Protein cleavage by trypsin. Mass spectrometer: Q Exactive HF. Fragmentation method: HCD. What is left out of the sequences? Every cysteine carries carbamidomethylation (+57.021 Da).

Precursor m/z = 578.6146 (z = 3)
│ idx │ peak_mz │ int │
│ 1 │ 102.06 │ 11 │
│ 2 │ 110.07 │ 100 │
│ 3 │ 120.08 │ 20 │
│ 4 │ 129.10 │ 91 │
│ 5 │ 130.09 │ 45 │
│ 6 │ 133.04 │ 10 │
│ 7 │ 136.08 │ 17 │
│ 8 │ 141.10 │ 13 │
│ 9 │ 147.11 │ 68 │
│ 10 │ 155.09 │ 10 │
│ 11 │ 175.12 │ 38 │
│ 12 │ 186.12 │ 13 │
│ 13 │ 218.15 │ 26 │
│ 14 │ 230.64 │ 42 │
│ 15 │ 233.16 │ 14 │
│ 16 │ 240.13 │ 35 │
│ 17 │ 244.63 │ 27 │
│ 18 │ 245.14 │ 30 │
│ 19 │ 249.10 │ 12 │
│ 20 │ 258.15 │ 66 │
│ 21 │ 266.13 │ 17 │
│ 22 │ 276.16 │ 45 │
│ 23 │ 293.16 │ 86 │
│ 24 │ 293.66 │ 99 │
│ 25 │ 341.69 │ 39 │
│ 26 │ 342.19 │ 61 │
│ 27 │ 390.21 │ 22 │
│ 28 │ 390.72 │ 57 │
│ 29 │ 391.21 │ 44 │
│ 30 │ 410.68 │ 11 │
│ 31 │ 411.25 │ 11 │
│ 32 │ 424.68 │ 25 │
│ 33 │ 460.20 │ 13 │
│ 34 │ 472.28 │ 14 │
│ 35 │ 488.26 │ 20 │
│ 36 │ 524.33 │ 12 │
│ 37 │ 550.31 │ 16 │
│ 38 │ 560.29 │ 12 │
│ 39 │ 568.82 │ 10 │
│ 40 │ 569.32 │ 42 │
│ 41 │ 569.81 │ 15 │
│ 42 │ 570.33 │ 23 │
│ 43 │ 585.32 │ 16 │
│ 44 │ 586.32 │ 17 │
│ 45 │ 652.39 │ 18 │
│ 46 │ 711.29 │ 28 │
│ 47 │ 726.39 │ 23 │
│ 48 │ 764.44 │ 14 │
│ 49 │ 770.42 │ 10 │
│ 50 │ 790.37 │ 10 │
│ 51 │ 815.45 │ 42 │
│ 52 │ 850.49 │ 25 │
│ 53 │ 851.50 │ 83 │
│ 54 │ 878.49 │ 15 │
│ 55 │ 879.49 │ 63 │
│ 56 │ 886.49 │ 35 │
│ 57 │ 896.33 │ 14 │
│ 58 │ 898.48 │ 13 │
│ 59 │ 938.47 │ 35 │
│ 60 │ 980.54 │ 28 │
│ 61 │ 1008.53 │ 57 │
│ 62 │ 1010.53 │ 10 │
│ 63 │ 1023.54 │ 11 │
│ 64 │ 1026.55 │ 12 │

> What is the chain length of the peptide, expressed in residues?
The peptide is 14 residues long.

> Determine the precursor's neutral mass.
1732.822 Da, calculated as (m/z − 1.00728) × 3.

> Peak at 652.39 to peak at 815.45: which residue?
The interval measures 163.06 and matches tyrosine (Y), residue mass 163.06.

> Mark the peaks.
* 110.07 = Imm-H
* 133.04 = Imm-C(cam)
* 136.08 = Imm-Y
* 175.12 = y1
* 249.10 = b2-17
* 266.13 = b2
* 411.25 = y3
* 424.68 = b7^2
* 460.20 = b8^2
* 524.33 = y4
* 652.39 = y5
* 711.29 = b6
* 790.37 = y13-17^2
* 815.45 = y6
* 886.49 = y7
* 1023.54 = y8

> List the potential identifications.
HQADVCHAYQIVHR
How sure: 0.99
Close rivals: none close
Looks chimeric with: RFSPPPPVEK (2+, m/z 577.32): y1 147.11, y2 276.16, b3 391.21, y4 472.28, b4 488.26, b5 585.32, b8 878.49